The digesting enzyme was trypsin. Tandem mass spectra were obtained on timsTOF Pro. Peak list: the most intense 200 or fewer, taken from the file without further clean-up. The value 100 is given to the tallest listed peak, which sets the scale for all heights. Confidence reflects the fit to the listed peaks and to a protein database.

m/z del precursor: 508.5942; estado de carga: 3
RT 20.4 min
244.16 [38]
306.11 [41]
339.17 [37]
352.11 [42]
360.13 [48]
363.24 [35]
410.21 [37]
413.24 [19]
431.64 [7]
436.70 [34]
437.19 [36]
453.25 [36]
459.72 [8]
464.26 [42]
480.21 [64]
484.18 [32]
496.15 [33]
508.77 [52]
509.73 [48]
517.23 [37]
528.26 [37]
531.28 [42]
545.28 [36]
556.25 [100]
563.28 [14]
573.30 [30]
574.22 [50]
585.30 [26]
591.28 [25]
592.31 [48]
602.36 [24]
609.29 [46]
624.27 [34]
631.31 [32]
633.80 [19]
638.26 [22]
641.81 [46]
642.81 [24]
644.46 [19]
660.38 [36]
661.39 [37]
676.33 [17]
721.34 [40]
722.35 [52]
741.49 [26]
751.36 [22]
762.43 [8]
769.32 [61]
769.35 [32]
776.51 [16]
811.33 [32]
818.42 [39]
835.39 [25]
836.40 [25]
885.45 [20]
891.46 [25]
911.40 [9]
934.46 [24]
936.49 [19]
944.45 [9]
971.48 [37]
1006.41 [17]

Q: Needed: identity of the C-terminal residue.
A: Lysine, symbol K.

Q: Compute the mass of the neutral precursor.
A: 1522.761 Da, found by subtracting 1.00728 from the m/z and multiplying the difference by 3.

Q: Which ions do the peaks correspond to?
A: y(2) +PK = 244.16 | y(5) +GYQ = 592.31 | y(6) +E = 721.34 | y(7) +N = 835.39 | y(8) +V = 934.46 | y(11)++ +NPH = 641.81 | b(4) = 453.25 | b(3)-NH3 = 339.17 | b(9)-H2O = 971.48

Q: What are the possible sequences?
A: QINPHVNEGYQPK 0.99